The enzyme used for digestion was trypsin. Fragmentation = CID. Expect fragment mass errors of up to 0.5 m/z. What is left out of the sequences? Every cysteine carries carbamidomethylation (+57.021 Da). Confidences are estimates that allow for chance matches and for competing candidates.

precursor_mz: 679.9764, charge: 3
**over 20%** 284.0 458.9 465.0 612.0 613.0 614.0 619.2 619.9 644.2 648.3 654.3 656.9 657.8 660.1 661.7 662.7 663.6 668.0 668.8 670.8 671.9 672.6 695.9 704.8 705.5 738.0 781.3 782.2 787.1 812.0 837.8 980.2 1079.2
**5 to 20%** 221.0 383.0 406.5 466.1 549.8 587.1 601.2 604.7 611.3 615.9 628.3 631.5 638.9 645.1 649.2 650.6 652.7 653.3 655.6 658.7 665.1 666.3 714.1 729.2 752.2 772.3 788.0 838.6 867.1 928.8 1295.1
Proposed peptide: EAYLSEEEFQSIFGM(ox)NK
Confidence: probable, 85%
Other possibilities: none found
Modified residues: oxidation on M15 | Formula: C90H132N20O32S | Intensity explained: 27% | Backbone bonds with an ion: 7 of 16 | Precursor neutral mass: 2036.907 Da | Residues the ladder does not order: E1-Y3, E6-F9, S11-I12, G14-K17
Annotation:
781.3,y13^2+
704.8,b12-18^2+
612.0,y5
614.0,b10^2+
465.0,y4
787.1,b13^2+
648.3,b11-18^2+
613.0,y5 13C
738.0,y12^2+
837.8,y14^2+
714.1,b12^2+
549.8,b9^2+
466.1,y4 13C